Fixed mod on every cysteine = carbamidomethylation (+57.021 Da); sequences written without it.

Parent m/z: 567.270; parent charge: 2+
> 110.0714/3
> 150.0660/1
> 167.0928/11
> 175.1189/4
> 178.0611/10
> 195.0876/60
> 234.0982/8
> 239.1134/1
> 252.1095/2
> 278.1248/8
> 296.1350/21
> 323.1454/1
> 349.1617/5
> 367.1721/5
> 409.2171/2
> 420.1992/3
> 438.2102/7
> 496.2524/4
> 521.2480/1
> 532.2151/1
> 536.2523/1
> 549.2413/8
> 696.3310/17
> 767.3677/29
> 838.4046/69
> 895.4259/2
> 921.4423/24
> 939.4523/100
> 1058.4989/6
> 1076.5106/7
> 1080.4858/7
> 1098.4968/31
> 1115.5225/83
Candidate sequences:
  GHTAAEASYAR: 99%
Modifications: none
Molecular formula: C47H72N16O17
Cleavages seen: 8 of 10
Observed mass: 1132.525 Da
Stretches of unproven order: E6-A7, Y9-A10
Matched peaks:
110.0714  Imm-H
167.0928  a2
175.1189  y1
195.0876  b2
239.1134  int HT
278.1248  b3-H2O
296.1350  b3
349.1617  b4-H2O
367.1721  b4
409.2171  y3
420.1992  b5-H2O
438.2102  b5
496.2524  y4
549.2413  b6-H2O
696.3310  y6
767.3677  y7
838.4046  y8
921.4423  y9-H2O
939.4523  y9
1058.4989  y10-H2O
1076.5106  y10

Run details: Source species: Homo sapiens. The sample was digested using trypsin. The instrument was Orbitrap Fusion Lumos. Peaks come from MaxQuant's processed lists, in which most multiply charged fragments are given as 1+.